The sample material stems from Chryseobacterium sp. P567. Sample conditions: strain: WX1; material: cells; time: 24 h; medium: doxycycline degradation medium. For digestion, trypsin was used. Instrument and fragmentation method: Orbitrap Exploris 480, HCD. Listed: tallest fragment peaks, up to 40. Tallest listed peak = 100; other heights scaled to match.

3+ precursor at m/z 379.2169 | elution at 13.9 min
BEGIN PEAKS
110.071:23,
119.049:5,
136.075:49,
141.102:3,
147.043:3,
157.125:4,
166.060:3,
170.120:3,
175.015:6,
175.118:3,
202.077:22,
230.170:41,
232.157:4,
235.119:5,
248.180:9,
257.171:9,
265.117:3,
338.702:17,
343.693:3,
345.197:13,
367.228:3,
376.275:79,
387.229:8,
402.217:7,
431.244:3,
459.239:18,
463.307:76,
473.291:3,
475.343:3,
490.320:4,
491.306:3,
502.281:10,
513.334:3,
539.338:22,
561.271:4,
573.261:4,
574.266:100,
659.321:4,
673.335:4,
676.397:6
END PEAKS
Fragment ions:
ion	m/z
y_1	376.275
y_2	463.307
y_2++	232.157
b_1	345.197
b_2	402.217
b_3	459.239
b_4	574.266
b_5	673.335
a_3	431.244
whole tag	230.170
Call: [+229.1629]-DGGDVSK[+229.1629]
Posterior probability: 98%
Close rivals: none close
Formula: C42[13C]8H84N10[15N]2O17
Calculated mass: 1134.6286 Da
Explained intensity: 58%
Cleavages seen: 6 of 6
Precursor neutral mass: 1134.629 Da